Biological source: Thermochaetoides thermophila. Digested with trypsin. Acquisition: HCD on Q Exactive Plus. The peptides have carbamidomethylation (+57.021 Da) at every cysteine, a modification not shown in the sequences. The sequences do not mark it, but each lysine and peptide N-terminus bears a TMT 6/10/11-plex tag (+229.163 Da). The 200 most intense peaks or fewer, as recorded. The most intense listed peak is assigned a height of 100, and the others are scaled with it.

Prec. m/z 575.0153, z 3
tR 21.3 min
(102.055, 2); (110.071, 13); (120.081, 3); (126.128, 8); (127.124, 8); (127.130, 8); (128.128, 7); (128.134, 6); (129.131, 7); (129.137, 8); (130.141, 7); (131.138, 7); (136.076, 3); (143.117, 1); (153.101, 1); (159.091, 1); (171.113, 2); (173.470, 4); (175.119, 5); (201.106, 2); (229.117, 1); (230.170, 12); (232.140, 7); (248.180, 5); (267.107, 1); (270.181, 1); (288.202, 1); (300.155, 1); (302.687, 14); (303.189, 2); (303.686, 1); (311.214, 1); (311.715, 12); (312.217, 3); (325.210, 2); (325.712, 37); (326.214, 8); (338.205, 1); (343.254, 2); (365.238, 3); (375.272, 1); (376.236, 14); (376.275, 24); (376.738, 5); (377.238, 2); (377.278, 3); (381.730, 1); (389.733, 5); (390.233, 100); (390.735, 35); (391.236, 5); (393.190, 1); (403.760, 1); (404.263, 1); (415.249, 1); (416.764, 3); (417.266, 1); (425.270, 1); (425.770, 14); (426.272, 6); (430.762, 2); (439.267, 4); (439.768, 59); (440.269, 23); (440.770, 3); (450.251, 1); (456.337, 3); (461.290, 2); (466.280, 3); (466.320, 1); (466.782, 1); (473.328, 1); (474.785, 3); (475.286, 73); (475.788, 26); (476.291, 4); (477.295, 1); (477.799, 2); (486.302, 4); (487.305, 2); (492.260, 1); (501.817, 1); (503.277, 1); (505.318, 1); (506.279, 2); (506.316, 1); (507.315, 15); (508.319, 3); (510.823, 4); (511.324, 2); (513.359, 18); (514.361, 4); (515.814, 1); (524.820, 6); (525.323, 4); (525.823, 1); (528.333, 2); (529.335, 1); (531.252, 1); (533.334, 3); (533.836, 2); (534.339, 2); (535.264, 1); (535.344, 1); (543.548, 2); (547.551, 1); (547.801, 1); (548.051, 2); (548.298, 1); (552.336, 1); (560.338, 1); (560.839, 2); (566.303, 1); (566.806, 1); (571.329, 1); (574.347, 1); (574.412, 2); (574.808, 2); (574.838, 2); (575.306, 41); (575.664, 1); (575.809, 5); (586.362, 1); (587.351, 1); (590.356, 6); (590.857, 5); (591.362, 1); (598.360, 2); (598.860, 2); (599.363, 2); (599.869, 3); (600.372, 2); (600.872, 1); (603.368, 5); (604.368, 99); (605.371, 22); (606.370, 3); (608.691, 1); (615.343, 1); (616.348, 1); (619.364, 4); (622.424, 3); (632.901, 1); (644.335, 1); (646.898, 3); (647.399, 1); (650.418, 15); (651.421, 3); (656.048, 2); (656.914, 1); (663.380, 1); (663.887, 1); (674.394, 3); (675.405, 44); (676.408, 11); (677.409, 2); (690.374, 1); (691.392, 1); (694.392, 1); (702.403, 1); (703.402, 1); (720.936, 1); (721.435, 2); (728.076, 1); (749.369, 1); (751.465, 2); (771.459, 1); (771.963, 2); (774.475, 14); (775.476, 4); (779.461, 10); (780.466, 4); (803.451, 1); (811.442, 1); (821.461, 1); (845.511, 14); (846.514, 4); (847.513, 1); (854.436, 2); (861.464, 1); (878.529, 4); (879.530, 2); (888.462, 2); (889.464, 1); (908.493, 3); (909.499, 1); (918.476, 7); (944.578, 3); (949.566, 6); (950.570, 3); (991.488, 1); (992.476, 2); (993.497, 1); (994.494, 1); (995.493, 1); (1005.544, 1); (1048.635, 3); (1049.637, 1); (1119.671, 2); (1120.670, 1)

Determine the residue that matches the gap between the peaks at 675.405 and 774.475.
The two peaks differ by 99.070; this matches valine (V), residue mass 99.068.

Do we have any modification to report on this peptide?
Nope.

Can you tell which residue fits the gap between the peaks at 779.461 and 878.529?
Gap of 99.068 observed, consistent with residue mass 99.068 for valine (V).

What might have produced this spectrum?
* LLGHEVAVAPMK | 99%

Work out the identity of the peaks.
102.055 E immonium; 110.071 H immonium; 126.128 reporter; 127.124 reporter; 127.130 reporter; 128.128 reporter; 128.134 reporter; 129.131 reporter; 129.137 reporter; 130.141 reporter; 131.138 reporter; 143.117 int. LG-CO; 171.113 int. LG; 229.117 int. EV; 230.170 cleaved tag; 267.107 int. HE; 270.181 int. VAV; 300.155 int. EVA; 302.687 y3^2; 303.189 y3^2 13C; 325.712 b4^2; 326.214 b4^2 13C; 338.205 y4^2; 343.254 b1; 376.275 y1; 377.278 y1 13C; 390.233 b5^2; 390.735 b5^2 13C; 391.236 b5^2 13C2; 430.762 b6-H2O^2; 439.768 b6^2; 440.269 b6^2 13C; 440.770 b6^2 13C2; 456.337 b2; 466.280 b7-H2O^2; 466.782 b7-H2O^2 13C; 475.286 b7^2; 475.788 b7^2 13C; 476.291 b7^2 13C2; 507.315 y2; 508.319 y2 13C; 513.359 b3; 514.361 b3 13C; 515.814 b8-H2O^2; 524.820 b8^2; 525.323 b8^2 13C; 525.823 b8^2 13C2; 560.338 b9^2; 560.839 b9^2 13C; 604.368 y3; 605.371 y3 13C; 606.370 y3 13C2; 622.424 a4; 650.418 b4; 651.421 b4 13C; 675.405 y4; 676.408 y4 13C; 677.409 y4 13C2; 751.465 a5; 774.475 y5; 775.476 y5 13C; 779.461 b5; 780.466 b5 13C; 845.511 y6; 846.514 y6 13C; 847.513 y6 13C2; 878.529 b6; 879.530 b6 13C; 944.578 y7; 949.566 b7; 950.570 b7 13C; 1048.635 b8; 1049.637 b8 13C; 1119.671 b9; 1120.670 b9 13C
Probable second peptide in the scan: FELPSDGR (2+, m/z 575.31): 175.119 y1; 232.140 y2; 506.279 b2; 531.252 y5; 619.364 b3; 644.335 y6; 803.451 b5; 918.476 b6